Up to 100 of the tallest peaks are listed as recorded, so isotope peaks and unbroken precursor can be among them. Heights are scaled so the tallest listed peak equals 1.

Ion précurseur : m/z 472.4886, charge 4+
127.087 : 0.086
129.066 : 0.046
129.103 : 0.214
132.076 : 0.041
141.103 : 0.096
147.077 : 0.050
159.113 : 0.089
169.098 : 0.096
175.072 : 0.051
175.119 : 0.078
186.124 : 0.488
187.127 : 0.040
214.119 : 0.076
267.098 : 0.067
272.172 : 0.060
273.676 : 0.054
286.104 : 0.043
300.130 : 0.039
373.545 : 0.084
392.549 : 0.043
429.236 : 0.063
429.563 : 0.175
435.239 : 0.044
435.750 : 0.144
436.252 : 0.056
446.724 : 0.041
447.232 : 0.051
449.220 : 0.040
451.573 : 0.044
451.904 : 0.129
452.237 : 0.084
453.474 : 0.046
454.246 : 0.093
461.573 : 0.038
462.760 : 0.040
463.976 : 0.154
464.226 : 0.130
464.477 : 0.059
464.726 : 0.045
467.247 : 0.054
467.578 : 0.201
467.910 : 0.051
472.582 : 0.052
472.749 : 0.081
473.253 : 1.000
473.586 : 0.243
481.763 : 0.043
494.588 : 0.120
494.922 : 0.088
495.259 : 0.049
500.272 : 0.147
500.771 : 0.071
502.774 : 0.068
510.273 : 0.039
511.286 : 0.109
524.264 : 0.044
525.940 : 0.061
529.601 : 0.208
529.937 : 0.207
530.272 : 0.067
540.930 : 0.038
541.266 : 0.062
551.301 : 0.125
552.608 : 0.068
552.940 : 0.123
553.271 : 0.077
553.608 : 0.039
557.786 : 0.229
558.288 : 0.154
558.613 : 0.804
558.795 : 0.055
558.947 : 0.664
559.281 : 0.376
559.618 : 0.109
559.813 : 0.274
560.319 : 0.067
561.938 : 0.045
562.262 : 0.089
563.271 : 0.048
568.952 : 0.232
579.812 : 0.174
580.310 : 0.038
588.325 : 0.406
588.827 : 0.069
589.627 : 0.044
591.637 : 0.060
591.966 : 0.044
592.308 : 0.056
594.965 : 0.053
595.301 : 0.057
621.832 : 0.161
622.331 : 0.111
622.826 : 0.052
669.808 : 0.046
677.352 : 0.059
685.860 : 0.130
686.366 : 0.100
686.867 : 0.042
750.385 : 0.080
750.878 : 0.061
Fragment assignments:
* 175.119 = y1 +R
* 272.172 = y2 +P
* 435.750 = y7²⁺
* 500.272 = y8²⁺ +E
* 557.786 = y9²⁺ +D
* 621.832 = y10²⁺ +K
* 685.860 = y11²⁺ +Q
* 750.385 = y12²⁺ +E
* 529.601 = y13³⁺ +S
* 558.613 = y14³⁺ +S
* 591.637 = y15³⁺ +V
* 214.119 = b2 +NV
* 677.352 = y11-NH3²⁺
* 186.124 = a2
* 187.127 = a2+i
* 436.252 = y7²⁺+i
* 500.771 = y8²⁺+i
* 529.937 = y13³⁺+i
* 530.272 = y13³⁺+2i
* 558.288 = y9²⁺+i
* 558.795 = y9²⁺+2i
* 558.947 = y14³⁺+i
* 559.281 = y14³⁺+2i
* 559.618 = y14³⁺+3i
* 591.966 = y15³⁺+i
* 622.331 = y10²⁺+i
* 686.366 = y11²⁺+i
* 686.867 = y11²⁺+2i
Shortlist:
* NVSSEQKDENREAKPR 99%
Chemical formula: C75H127N27O30
Error: +0.6 ppm
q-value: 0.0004
Observed mass: 1885.925 Da

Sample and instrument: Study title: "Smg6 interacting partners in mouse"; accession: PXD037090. The sample was prepared from Mus musculus. Experimental condition: material: testis lysate; treatment: immunoprecipitation with anti-SMG6. Cleaved with trypsin. The peptide ions were fragmented by HCD; the mass spectrometer was LTQ Orbitrap Elite.